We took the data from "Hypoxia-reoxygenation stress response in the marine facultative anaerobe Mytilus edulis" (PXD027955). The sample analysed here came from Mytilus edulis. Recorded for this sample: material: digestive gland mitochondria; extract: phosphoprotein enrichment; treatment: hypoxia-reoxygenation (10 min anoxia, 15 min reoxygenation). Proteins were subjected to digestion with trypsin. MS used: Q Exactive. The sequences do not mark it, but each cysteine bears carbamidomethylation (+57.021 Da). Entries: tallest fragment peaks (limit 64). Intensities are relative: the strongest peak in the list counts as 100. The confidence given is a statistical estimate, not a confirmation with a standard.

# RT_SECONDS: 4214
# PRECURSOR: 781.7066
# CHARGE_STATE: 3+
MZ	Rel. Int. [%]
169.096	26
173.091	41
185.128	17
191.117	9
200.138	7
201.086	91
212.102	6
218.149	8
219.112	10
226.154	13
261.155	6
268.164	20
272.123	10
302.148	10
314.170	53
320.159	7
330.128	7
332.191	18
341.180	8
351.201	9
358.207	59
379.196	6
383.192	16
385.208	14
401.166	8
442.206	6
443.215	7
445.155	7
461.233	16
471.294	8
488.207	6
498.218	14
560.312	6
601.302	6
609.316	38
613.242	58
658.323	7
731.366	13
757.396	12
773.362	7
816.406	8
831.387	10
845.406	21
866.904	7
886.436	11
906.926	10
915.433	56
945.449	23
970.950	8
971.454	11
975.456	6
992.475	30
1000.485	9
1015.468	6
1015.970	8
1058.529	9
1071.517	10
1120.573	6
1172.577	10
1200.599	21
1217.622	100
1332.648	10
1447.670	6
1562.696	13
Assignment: AELAEPAVDDDPKFNGNVENAK
Conf.: almost certain, 99%
Competing matches: none close
PTMs: none
Molecular formula: C100H155N27O38
Calculated mass: 2342.1026 Da
Explained intensity: 76%
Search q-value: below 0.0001
Order taken from the database: A1-E2, G16-V18, A21-K22
Assigned peaks: int PA 169.096, a2 173.091, int LA 185.128, y2-H2O 200.138, b2 201.086, y2 218.149, int PK 226.154, int PAV 268.164, b3 314.170, int VDD 330.128, y3 332.191, int DPK 341.180, int PAVD 383.192, b4 385.208, int AVDD 401.166, int ELAE 443.215, int VDDD 445.155, y4 461.233, int PAVDD 498.218, y11²⁺ 609.316, int PAVDDD 613.242, int PKFNGN 658.323, y7 731.366, y15²⁺ 831.387, y8 845.406, y16²⁺ 866.904, y17-NH3²⁺ 906.926, y17²⁺ 915.433, y18-H2O²⁺ 970.950, y18-H2O²⁺ 13C 971.454, y9-NH3 975.456, y9 992.475, y19²⁺ 1015.468, y19²⁺ 13C 1015.970, y10 1120.573, y11-NH3 1200.599, y11 1217.622, y12 1332.648, y13 1447.670, y14 1562.696